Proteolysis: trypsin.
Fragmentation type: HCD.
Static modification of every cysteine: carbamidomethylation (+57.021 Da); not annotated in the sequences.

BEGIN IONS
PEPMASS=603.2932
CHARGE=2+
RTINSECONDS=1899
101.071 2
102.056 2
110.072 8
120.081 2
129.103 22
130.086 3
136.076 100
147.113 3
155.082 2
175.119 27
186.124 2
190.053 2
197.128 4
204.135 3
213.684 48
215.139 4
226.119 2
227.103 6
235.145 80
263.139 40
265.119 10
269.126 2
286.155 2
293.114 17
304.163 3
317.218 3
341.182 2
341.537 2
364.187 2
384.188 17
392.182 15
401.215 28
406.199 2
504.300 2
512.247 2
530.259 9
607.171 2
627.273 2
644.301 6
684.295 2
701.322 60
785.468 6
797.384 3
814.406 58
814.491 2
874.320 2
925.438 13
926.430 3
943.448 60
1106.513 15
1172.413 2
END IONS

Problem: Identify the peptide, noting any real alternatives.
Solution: VYELGNEPER 99%

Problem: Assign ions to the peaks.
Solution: {"175.119": "y1", "304.163": "y2", "401.215": "y3", "530.259": "y4", "644.301": "y5", "701.322": "y6", "814.406": "y7", "943.448": "y8", "1106.513": "y9", "263.139": "b2", "392.182": "b3", "286.155": "y2-H2O", "384.188": "y3-NH3", "512.247": "y4-H2O", "627.273": "y5-NH3", "684.295": "y6-NH3", "797.384": "y7-NH3", "925.438": "y8-H2O", "926.430": "y8-NH3", "235.145": "a2", "364.187": "a3", "227.103": "int. EP", "265.119": "int. YE-CO", "293.114": "int. YE", "406.199": "int. YEL", "102.056": "immonium E", "136.076": "immonium Y"}

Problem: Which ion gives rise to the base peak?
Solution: The ion at m/z 136.076 is immonium Y, corresponding to the immonium ion of tyrosine.

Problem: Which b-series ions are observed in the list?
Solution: b2 and b3.

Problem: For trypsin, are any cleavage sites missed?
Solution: None.